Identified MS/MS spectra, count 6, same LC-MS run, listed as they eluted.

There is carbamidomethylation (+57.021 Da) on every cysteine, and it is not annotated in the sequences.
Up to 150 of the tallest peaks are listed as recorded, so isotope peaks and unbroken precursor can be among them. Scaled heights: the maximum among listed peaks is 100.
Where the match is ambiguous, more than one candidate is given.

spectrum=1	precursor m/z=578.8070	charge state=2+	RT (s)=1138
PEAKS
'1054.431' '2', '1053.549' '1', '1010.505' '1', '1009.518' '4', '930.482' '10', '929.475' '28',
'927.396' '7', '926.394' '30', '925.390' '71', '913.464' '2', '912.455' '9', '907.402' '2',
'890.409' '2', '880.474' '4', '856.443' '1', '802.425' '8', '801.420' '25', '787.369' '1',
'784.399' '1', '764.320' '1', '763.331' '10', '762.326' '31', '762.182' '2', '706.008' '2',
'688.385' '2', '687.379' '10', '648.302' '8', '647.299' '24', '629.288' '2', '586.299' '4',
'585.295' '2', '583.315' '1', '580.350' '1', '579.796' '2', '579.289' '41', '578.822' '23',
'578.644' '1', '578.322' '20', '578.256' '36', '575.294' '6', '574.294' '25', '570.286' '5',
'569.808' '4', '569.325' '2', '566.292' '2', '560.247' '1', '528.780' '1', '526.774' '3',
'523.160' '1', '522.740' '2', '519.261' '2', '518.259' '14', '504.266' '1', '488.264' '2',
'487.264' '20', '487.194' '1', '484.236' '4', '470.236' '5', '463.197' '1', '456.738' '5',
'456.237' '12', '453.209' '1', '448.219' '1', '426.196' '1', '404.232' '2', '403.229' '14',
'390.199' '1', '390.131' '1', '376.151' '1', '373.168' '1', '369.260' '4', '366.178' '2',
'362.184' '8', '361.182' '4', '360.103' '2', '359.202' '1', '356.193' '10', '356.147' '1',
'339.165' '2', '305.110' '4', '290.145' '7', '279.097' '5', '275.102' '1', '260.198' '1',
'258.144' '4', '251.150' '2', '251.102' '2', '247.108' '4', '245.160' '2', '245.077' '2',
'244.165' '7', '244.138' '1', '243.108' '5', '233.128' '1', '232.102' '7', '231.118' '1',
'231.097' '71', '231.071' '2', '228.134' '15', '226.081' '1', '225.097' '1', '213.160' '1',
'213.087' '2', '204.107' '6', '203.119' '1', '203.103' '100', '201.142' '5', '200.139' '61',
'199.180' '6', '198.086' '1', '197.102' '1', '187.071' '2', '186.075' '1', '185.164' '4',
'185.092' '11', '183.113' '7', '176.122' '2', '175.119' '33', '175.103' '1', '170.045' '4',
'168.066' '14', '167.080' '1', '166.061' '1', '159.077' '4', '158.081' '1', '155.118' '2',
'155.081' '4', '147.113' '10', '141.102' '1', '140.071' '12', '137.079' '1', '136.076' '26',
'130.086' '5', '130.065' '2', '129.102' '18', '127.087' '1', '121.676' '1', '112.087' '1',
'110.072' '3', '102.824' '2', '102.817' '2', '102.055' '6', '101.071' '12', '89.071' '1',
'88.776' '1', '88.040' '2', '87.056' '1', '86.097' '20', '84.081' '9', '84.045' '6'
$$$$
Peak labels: [(200.139, "a2"), (175.119, "y1"), (929.475, "y8"), (801.420, "y7"), (574.294, "y5"), (86.097, "L/I immonium"), (487.264, "y4"), (228.134, "b2"), (456.237, "y8-H2O++"), (101.071, "Q immonium"), (930.482, "y8 isotope"), (356.193, "b3"), (687.379, "y6"), (912.455, "y8-NH3"), (802.425, "y7 isotope"), (575.294, "y5 isotope"), (84.045, "Q-NH3 immonium"), (470.236, "b4"), (456.738, "y8-H2O++ isotope"), (201.142, "a2 isotope"), (176.122, "y1 isotope"), (339.165, "b3-NH3"), (488.264, "y4 isotope"), (913.464, "y8-NH3 isotope"), (688.385, "y6 isotope"), (566.292, "b5-NH3"), (453.209, "b4-NH3"), (87.056, "a1"), (583.315, "b5"), (784.399, "y7-NH3"), (112.087, "R-NH3 immonium")]
Top hit: NIQNLSPSQR
Match probability: 99%
Chemical formula: C47H81N17O17; Monoisotopic mass: 1155.5996 Da; From protein: Uncharacterized protein (PSYICH_LOCUS1829, A0A9P0CFR6); Protein positions: 194-203; Organism: Psylliodes chrysocephalus
Likely interfering peptide: TEYDEDIDR, charge 2, m/z 578.24; its peaks: b2 231.097, y2 290.145, y3 403.229, y4 518.259, y5 647.299, y6 762.326, y7 925.390, y8 1054.431

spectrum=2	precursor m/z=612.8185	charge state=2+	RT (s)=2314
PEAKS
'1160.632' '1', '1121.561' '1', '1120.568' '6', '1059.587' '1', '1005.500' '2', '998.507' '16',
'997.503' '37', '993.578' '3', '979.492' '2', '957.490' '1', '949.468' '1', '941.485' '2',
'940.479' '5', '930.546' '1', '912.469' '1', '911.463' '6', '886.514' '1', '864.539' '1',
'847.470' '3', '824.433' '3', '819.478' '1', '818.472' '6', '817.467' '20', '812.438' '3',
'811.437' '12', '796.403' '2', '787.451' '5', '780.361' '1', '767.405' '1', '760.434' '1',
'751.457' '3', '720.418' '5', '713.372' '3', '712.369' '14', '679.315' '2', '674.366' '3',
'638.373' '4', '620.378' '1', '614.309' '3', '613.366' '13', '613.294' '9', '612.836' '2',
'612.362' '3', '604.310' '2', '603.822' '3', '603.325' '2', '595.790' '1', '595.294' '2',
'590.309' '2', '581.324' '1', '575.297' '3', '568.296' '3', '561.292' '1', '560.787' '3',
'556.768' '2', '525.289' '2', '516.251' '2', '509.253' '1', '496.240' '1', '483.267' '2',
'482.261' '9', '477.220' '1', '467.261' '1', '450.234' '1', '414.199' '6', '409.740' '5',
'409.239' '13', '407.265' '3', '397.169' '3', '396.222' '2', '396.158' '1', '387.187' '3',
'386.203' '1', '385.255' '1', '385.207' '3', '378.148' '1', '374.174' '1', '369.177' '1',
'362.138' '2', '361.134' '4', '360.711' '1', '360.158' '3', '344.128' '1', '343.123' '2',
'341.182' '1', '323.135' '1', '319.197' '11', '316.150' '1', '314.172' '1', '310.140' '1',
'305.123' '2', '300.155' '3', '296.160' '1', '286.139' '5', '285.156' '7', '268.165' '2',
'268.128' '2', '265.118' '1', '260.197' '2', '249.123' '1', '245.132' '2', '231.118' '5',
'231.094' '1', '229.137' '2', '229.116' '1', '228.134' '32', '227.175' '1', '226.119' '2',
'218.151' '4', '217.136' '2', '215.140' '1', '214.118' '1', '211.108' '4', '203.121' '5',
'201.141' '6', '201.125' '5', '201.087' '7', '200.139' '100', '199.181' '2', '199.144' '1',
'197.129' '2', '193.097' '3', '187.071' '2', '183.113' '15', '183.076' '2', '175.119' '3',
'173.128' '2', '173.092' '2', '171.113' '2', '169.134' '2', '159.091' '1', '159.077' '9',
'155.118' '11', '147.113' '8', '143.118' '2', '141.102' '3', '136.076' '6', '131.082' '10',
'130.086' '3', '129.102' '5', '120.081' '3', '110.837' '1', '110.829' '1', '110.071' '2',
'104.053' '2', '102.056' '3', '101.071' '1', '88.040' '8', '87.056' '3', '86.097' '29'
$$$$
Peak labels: [(200.139, "a2"), (997.503, "y9"), (228.134, "b2"), (86.097, "L/I immonium"), (998.507, "y9 isotope"), (712.369, "y6"), (811.437, "y7"), (319.197, "y3"), (159.077, "GE-CO internal"), (482.261, "y4"), (147.113, "y1"), (285.156, "b3"), (136.076, "Y immonium"), (414.199, "b4"), (201.141, "a2 isotope"), (203.121, "VM-CO internal"), (201.125, "y2-NH3"), (940.479, "y8"), (129.102, "y1-H2O"), (231.118, "VM internal"), (286.139, "GEV internal"), (218.151, "y2"), (211.108, "b2-NH3"), (300.155, "LGE internal"), (812.438, "y7 isotope"), (713.372, "y6 isotope"), (87.056, "a1"), (130.086, "y1-NH3"), (397.169, "b4-NH3"), (385.207, "GEVV internal"), (102.056, "E immonium"), (171.113, "LG internal"), (268.128, "b3-NH3"), (104.053, "M immonium"), (173.092, "TA internal"), (143.118, "LG-CO internal"), (229.137, "b2 isotope"), (604.310, "prec-NH3++"), (187.071, "GE internal"), (595.294, "y5-H2O"), (979.492, "y9-H2O"), (941.485, "y8 isotope"), (483.267, "y4 isotope"), (386.203, "a4"), (396.158, "MYT internal"), (199.144, "VV internal"), (496.240, "b5-NH3"), (378.148, "MYT-H2O internal"), (265.118, "YT internal")]
Top hit: NLGEVVMYTAK
Match probability: 99%
Chemical formula: C54H89N13O17S; Monoisotopic mass: 1223.6220 Da; From protein: Mitochondrial dicarboxylate carrier (PSYICH_LOCUS9761, A0A9P0CWY4); Protein positions: 233-243; Organism: Psylliodes chrysocephalus

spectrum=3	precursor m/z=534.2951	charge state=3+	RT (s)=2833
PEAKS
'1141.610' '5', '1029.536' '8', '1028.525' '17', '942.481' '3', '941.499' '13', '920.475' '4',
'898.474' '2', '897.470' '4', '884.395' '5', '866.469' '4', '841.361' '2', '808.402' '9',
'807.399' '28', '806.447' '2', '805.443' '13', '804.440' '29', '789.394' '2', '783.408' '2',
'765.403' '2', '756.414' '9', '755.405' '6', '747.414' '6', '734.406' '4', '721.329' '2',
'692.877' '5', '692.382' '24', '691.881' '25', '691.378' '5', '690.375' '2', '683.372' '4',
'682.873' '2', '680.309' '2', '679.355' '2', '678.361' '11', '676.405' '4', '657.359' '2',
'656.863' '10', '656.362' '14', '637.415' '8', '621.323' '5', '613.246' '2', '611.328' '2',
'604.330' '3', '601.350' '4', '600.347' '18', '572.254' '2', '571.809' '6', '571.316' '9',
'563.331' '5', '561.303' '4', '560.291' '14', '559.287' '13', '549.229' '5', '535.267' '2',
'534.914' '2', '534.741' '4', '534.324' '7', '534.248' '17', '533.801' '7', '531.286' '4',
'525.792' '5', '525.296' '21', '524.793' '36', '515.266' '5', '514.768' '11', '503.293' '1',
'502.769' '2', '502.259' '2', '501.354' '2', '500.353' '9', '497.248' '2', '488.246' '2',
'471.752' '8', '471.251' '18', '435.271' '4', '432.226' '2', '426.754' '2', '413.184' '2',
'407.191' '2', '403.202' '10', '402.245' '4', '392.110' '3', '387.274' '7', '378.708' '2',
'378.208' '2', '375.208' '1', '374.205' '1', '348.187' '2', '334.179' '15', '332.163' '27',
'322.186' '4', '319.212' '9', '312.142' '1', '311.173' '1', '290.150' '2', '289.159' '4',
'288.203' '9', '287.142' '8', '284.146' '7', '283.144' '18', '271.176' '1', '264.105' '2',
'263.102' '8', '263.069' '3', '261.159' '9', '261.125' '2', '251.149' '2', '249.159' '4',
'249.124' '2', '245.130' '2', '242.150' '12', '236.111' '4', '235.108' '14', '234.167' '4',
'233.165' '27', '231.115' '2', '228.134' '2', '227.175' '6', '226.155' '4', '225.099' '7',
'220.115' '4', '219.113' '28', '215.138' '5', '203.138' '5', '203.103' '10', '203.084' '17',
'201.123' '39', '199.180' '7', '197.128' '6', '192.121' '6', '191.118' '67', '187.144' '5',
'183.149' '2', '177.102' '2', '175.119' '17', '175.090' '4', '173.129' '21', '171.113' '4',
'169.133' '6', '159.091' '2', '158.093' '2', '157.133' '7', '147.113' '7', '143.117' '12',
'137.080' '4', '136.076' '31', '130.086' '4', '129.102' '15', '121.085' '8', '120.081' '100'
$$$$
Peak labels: [(120.081, "F immonium"), (191.118, "a2"), (804.440, "y7"), (219.113, "b2"), (691.881, "y13++"), (692.382, "y13++ isotope"), (471.251, "y8++"), (600.347, "y5"), (1028.525, "y9"), (175.119, "y1"), (656.362, "y12++"), (941.499, "y8"), (805.443, "y7 isotope"), (242.150, "AGI internal"), (514.768, "y9++"), (656.863, "y12++ isotope"), (288.203, "y2"), (756.414, "y14-H2O++"), (121.085, "F immonium isotope"), (471.752, "y8++ isotope"), (1029.536, "y9 isotope"), (747.414, "y6"), (192.121, "a2 isotope"), (1141.610, "y10"), (515.266, "y9++ isotope"), (683.372, "y13-NH3++"), (601.350, "y5 isotope"), (220.115, "b2 isotope"), (806.447, "y7 2nd isotope"), (682.873, "y13-H2O++"), (657.359, "y12++ 2nd isotope"), (290.150, "b3"), (158.093, "y1-NH3"), (271.176, "y2-NH3"), (503.293, "y4")]
Top hit: AFAGIISHGFPNTLR
Match probability: 90%
Chemical formula: C74H113N21O19; Monoisotopic mass: 1599.8522 Da; From protein: Cytochrome b-c1 complex subunit 8 (PSYICH_LOCUS4723, A0A9P0G8J7); Protein positions: 26-40; Organism: Psylliodes chrysocephalus

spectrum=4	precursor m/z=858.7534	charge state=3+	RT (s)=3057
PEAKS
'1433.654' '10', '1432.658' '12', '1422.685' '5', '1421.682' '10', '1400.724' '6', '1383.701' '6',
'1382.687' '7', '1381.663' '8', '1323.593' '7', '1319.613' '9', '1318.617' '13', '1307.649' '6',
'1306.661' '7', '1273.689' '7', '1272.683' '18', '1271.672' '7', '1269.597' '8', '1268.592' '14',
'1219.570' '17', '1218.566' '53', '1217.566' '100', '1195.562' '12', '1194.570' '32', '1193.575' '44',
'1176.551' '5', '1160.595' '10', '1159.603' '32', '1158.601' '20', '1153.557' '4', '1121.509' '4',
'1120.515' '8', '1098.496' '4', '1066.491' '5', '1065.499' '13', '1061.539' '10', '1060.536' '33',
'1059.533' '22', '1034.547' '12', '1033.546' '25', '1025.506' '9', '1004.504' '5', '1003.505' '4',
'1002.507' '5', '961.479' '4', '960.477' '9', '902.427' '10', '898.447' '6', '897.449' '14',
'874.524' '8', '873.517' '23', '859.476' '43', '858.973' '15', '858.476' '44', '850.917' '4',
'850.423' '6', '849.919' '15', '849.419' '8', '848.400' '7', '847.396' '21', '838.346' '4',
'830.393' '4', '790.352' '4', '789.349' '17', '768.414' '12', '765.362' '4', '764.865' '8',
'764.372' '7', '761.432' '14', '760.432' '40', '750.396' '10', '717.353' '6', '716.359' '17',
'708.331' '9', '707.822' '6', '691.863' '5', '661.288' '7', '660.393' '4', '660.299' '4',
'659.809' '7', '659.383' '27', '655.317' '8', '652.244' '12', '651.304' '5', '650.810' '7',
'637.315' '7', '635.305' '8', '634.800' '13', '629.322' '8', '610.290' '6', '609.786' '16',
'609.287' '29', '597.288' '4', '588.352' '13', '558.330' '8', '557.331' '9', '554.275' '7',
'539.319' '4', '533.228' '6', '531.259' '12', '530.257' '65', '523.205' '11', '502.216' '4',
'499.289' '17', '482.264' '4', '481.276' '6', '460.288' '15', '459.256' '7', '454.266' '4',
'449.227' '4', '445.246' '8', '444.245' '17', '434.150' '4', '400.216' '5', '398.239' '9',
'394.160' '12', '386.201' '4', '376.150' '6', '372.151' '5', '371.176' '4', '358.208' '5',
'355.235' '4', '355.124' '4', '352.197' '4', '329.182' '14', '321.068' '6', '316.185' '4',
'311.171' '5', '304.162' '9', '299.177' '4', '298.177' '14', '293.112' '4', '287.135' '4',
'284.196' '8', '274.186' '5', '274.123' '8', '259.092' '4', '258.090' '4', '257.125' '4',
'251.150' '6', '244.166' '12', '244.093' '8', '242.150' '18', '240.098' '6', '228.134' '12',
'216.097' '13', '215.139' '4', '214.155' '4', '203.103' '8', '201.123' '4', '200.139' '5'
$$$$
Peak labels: [(1193.575, "y10"), (760.432, "y7"), (1194.570, "y10 isotope"), (659.383, "y6"), (1033.546, "y9"), (873.517, "y8"), (460.288, "y4"), (761.432, "y7 isotope"), (897.449, "b8"), (1268.592, "b11"), (634.800, "b11++"), (588.352, "y5"), (1034.547, "y9 isotope"), (768.414, "b7"), (750.396, "b7-H2O"), (1421.682, "y12"), (1025.506, "b9"), (960.477, "y16++"), (635.305, "b11++ isotope"), (1269.597, "b11 isotope"), (1381.663, "b12"), (655.317, "b6"), (874.524, "y8 isotope"), (1306.661, "y11"), (637.315, "b6-H2O"), (554.275, "b5"), (251.150, "b2"), (898.447, "b8 isotope"), (274.186, "y2"), (1176.551, "y10-NH3"), (372.151, "QQD internal"), (1422.685, "y12 isotope"), (287.135, "AQS internal"), (597.288, "y10++"), (830.393, "y14-H2O++"), (1153.557, "b10"), (386.201, "AQSV internal"), (352.197, "b3"), (434.150, "ICC internal"), (449.227, "b8++")]
Top hit: IHTAMTLEQQDICCLTAQSVVR
Match probability: 99%
Chemical formula: C106H180N32O36S3; Monoisotopic mass: 2573.2400 Da; From protein: DZF domain-containing protein (PSYICH_LOCUS2487, A0A9P0G872); Protein positions: 306-327; Organism: Psylliodes chrysocephalus

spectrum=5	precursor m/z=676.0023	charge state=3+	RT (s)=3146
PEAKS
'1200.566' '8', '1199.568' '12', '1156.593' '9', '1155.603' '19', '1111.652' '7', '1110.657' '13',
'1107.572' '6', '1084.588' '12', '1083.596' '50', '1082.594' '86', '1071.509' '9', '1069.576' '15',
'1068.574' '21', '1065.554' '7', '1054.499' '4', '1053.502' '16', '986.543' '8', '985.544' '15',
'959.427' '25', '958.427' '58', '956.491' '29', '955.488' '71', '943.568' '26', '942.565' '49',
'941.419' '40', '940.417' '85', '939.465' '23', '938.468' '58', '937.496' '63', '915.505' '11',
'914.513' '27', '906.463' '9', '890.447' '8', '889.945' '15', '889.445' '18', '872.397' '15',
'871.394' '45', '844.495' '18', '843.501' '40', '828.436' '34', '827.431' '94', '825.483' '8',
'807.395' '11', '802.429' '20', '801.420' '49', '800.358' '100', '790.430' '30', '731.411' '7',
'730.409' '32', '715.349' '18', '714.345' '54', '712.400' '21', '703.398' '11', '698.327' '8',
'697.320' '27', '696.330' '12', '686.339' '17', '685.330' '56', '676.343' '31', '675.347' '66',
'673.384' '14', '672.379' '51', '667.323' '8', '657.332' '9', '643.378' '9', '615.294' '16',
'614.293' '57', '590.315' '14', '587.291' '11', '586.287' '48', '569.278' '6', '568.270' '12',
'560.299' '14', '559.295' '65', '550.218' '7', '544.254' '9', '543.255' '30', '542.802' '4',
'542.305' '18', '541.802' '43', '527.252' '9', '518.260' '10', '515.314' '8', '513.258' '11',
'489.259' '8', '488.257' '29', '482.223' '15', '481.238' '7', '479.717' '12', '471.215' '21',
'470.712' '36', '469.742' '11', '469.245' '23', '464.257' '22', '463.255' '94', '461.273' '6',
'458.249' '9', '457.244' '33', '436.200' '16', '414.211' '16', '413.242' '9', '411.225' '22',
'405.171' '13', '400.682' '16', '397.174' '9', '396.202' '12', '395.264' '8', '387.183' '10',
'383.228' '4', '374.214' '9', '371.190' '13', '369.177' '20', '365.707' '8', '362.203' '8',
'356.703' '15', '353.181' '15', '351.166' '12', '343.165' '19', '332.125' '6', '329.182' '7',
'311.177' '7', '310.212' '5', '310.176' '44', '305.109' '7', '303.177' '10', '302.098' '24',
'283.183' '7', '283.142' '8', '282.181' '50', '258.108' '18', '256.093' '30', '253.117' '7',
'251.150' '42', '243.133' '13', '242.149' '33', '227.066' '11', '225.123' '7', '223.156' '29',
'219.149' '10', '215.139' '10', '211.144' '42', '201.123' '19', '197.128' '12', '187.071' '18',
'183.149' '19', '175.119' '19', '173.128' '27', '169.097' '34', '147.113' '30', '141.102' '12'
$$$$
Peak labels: [(800.358, "b7"), (827.431, "y6"), (940.417, "b9-H2O"), (955.488, "y7"), (938.468, "y7-NH3"), (958.427, "b9"), (614.293, "b5"), (685.330, "b6"), (714.345, "y5"), (586.287, "y4"), (871.394, "b8"), (310.176, "y2"), (251.150, "b2"), (941.419, "b9-H2O isotope"), (470.712, "b9-H2O++"), (828.436, "y6 isotope"), (242.149, "LQ internal"), (457.244, "y3"), (147.113, "y1"), (543.255, "b4"), (223.156, "a2"), (956.491, "y7 isotope"), (173.128, "SL-CO internal"), (697.320, "y5-NH3"), (959.427, "b9 isotope"), (469.245, "y7-H2O++"), (939.465, "y7-NH3 isotope"), (1068.574, "y8"), (471.215, "b9-H2O++ isotope"), (201.123, "SL internal"), (1155.603, "y9"), (343.165, "b6++"), (258.108, "QE internal"), (715.349, "y5 isotope"), (187.071, "AD internal"), (686.339, "b6 isotope"), (1053.502, "b10-H2O"), (400.682, "b7++"), (436.200, "b8++"), (414.211, "b3"), (615.294, "b5 isotope"), (1069.576, "y8 isotope"), (872.397, "b8 isotope"), (353.181, "LQE-H2O internal"), (371.190, "LQE internal"), (479.717, "b9++"), (696.330, "y5-H2O"), (1199.568, "b11"), (396.202, "b3-H2O"), (587.291, "y4 isotope"), (469.742, "y7-H2O++ isotope"), (518.260, "LQEF internal"), (544.254, "b4 isotope"), (657.332, "a6"), (527.252, "b10-H2O++"), (1071.509, "b10"), (458.249, "y3 isotope"), (667.323, "b6-H2O"), (698.327, "y5-NH3 isotope"), (1200.566, "b11 isotope"), (329.182, "SLQ internal"), (311.177, "y2 isotope"), (1054.499, "b10-H2O isotope")]
Top hit: HIYEAADASLQLQEFYK
Match probability: 99%
Chemical formula: C93H136N22O29; Monoisotopic mass: 2024.9844 Da
Likely interfering peptide: EDGIFSIEVNTK, charge 2, m/z 676.34; its peaks: b3 302.098, y3 362.203, y4 461.273, y5 590.315, y6 703.398, y7 790.430, y8 937.496

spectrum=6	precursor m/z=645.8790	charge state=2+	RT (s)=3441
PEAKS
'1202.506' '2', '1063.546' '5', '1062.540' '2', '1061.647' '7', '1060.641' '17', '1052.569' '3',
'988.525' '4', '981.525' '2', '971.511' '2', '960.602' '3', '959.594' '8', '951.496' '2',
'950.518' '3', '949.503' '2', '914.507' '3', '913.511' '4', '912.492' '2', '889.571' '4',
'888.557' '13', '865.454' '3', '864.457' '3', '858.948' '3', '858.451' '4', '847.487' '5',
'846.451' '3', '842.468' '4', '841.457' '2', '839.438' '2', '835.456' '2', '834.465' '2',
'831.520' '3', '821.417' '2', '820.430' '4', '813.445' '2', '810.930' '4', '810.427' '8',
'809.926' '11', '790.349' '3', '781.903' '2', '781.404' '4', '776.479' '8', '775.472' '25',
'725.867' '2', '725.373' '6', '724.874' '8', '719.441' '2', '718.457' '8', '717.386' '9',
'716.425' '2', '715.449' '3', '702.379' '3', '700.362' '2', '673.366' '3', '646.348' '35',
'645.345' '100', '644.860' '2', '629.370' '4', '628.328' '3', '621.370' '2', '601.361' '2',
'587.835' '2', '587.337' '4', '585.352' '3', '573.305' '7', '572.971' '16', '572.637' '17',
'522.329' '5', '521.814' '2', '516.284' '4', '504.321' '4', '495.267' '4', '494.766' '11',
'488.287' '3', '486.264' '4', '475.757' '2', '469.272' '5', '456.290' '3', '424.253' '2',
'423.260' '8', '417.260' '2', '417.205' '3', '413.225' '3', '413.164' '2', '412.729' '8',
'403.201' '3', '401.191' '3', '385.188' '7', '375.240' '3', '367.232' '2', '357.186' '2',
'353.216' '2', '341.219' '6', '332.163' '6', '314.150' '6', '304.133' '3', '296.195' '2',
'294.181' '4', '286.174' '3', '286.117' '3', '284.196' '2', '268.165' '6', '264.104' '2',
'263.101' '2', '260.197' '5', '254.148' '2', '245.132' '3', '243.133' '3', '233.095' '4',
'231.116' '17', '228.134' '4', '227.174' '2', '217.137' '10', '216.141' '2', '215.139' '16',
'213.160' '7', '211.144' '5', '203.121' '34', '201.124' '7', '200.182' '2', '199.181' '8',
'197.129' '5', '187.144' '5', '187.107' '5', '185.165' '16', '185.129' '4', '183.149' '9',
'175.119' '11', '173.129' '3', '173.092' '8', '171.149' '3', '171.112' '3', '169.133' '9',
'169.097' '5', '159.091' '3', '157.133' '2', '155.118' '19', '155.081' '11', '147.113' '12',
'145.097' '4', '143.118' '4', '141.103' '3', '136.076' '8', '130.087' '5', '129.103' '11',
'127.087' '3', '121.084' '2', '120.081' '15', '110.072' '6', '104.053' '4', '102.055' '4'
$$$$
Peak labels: [(203.121, "a2"), (775.472, "y7"), (231.116, "b2"), (1060.641, "y10"), (888.557, "y8"), (147.113, "y1"), (129.103, "y1-H2O"), (959.594, "y9"), (136.076, "Y immonium"), (776.479, "y7 isotope"), (423.260, "y3"), (573.305, "b6"), (1061.647, "y10 isotope"), (385.188, "b4-H2O"), (332.163, "b3"), (268.165, "LGP internal"), (314.150, "b3-H2O"), (260.197, "y2"), (130.087, "y1-NH3"), (522.329, "y4"), (504.321, "y4-H2O"), (104.053, "M immonium"), (587.337, "y11-H2O++"), (516.284, "b5"), (960.602, "y9 isotope"), (403.201, "b4"), (286.174, "TAL internal"), (304.133, "MTA internal"), (488.287, "a5"), (254.148, "GPV internal"), (587.835, "y11-H2O++ isotope"), (367.232, "LGPV internal"), (521.814, "y10-H2O++"), (353.216, "GPVV internal"), (296.195, "PVV internal")]
Top hit: VMTALGPVVYLK
Match probability: 99%
Chemical formula: C61H103N13O15S; Monoisotopic mass: 1289.7417 Da; From protein: Partial AB-hydrolase lipase domain-containing protein (PSYICH_LOCUS6016, A0A9P0CMV8); Protein positions: 201-212; Organism: Psylliodes chrysocephalus

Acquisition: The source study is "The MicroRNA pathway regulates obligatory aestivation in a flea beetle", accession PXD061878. The sample was taken from Psylliodes chrysocephalus. Enzyme: trypsin. MS instrument: Q Exactive | fragmentation: HCD.